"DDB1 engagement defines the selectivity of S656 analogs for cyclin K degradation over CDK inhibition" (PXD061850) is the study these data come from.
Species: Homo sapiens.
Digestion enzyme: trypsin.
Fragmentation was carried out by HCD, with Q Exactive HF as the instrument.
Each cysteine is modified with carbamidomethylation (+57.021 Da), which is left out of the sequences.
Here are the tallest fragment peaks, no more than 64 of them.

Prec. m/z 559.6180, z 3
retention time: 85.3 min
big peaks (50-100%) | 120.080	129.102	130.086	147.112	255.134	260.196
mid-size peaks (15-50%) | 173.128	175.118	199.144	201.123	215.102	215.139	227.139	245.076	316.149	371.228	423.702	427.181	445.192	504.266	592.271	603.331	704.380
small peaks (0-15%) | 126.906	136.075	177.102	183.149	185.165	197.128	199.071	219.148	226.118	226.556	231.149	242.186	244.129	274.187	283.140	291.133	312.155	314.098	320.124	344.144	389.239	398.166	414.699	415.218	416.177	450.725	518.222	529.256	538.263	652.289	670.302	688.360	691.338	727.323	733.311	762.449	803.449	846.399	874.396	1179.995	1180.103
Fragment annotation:
y1 147.112
y2 260.196
y3 389.239
y4 504.266
y5 603.331
y6 704.380
y7 803.449
b2 255.134
b3 312.155
b4 427.181
b6 670.302
b7 727.323
b8 874.396
y1-18 129.102
y1-17 130.086
y2-18 242.186
y3-18 371.228
b6-18 652.289
a2 227.139
a8 846.399
int. VT-28 173.128
int. VT 201.123
int. VD 215.102
int. DK 244.129
int. DE 245.076
int. TVD 316.149
int. DGF 320.124
int. VDE 344.144
int. VTVD 415.218
int. DGDK 416.177
int. TVDE 445.192
immonium F 120.080
Best match: [+26.0157]-IDGDKDGFVTVDELK 90%
Monoisotopic mass: 1675.8305 Da
Bond coverage: 12 of 14
Measured neutral mass: 1675.832 Da